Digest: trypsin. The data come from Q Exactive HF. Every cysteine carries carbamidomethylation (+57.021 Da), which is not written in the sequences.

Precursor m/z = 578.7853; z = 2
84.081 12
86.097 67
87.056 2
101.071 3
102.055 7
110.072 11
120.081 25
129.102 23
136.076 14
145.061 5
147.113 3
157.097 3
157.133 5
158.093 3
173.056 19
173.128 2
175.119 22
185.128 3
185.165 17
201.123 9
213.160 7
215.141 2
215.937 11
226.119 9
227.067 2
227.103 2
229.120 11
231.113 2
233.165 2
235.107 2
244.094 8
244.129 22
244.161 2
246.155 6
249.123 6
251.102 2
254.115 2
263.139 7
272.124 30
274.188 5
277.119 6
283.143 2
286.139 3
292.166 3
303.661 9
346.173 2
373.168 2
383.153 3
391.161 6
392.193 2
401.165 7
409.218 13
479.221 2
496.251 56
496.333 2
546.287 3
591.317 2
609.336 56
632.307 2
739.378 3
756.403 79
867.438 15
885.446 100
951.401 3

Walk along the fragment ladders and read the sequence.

From precursor m/z 578.7853 and charge 2+, the neutral mass comes to 1155.556 Da.

The y ions, taken from the C-terminus, build up from water plus a proton (19.018):
y1 175.119: +156.101 = R
y2 246.155: +71.036 = A
y3 409.218: +163.063 = Y
y4 496.251: +87.033 = S
y5 609.336: +113.085 = L/I
y6 756.403: +147.067 = F
y7 885.446: +129.043 = E
What is left from the last y ion to MH+: 271.12 = tentatively D + R, order unknown

b series, read from the N-terminus, starting from a proton (1.007):
b2 173.056: +172.049 = tentatively D + G, order unknown
b3 272.124: +99.068 = V
b4 401.165: +129.041 = E

These singly charged ions give only part of the sequence: <gap 172.049>VEFLSYAR. Leu and Ile weigh the same, so both are written L.

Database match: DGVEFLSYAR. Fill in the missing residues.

172.049 = DG (calculated 172.048)
The peptide's calculated mass is 1155.556 Da.

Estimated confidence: 99%
Peak labels: imm(L/I) (86.097); imm(E) (102.055); imm(F) (120.081); int GV-CO (129.102); imm(Y) (136.076); a2 (145.061); int GV (157.097); y1-NH3 (158.093); b2 (173.056); int LS-CO (173.128); y1 (175.119); int LS (201.123); int VE (229.120); int YA (235.107); a3 (244.129); y2 (246.155); int EF-CO (249.123); int SY (251.102); b3-H2O (254.115); b3 (272.124); int EF (277.119); int GVE (286.139); a4 (373.168); b4-H2O (383.153); y3-NH3 (392.193); b4 (401.165); y3 (409.218); y4-NH3 (479.221); y4 (496.251); y5 (609.336); y6-NH3 (739.378); y6 (756.403); y7-H2O (867.438); y7 (885.446)